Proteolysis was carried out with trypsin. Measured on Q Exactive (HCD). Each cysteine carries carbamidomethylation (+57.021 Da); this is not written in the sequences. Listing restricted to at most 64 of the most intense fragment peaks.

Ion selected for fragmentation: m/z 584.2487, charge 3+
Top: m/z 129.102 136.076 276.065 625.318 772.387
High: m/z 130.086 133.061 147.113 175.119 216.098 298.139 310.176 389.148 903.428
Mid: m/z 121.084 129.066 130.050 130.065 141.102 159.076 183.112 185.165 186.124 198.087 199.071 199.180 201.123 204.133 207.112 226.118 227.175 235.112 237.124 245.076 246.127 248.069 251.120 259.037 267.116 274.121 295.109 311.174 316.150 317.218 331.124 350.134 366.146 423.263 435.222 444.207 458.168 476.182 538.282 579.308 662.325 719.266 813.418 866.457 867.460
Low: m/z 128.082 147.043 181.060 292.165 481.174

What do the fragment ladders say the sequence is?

For precursor m/z 584.2487 and charge 3+: neutral mass 1749.724 Da.

In the y series, reading runs from the C-terminus and begins at water plus a proton (19.018):
y1 147.113: +128.095 = K
y2 310.176: +163.063 = Y
y3 423.263: +113.087 = L/I
y4 538.282: +115.019 = D
y5 625.318: +87.036 = S
y6 772.387: +147.069 = F
y7 903.428: +131.041 = M
What is left from the last y ion to MH+: 847.30 = residues not identified by this step

Starting from a proton (1.007), the b series reads from the N-terminus:
b2 276.065: +275.058 = a gap, perhaps C(+57.02) + D
b3 389.148: +113.083 = L/I
b4 476.182: +87.034 = S
b6 719.266: +243.084 = a gap, perhaps D + Q, or E + N, or G + W

From b 719.266, y 903.428 and the neutral mass: 129.04 = E

Reading, N- to C-terminus: [gap 275.058]LS[gap 243.084]EMFSDLYK (unresolved stretches are given as masses). I and L are not distinguished.

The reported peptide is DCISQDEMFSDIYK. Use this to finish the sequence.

275.058 Da is DC[Carbamidomethyl], whose residues add up to 275.058.
243.084 Da is QD, whose residues add up to 243.086.
Whole peptide: calculated 1749.723 Da, measured 1749.724.

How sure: confident
Labelled peaks:
mz,ion
129.102,y1-H2O
130.086,y1-NH3
136.076,Y immonium
147.113,y1
183.112,int IS-H2O
198.087,int SQ-H2O
201.123,int IS
216.098,int SQ
245.076,int DE
246.127,int CI-CO
248.069,a2
274.121,int CI
276.065,b2
292.165,y2-H2O
298.139,int SDI-H2O
310.176,y2
316.150,int SDI
331.124,int SQD
350.134,int FSD
366.146,int MFS
389.148,b3
423.263,y3
444.207,int ISQD
458.168,b4-H2O
476.182,b4
481.174,int MFSD
538.282,y4
625.318,y5
719.266,b6
772.387,y6
903.428,y7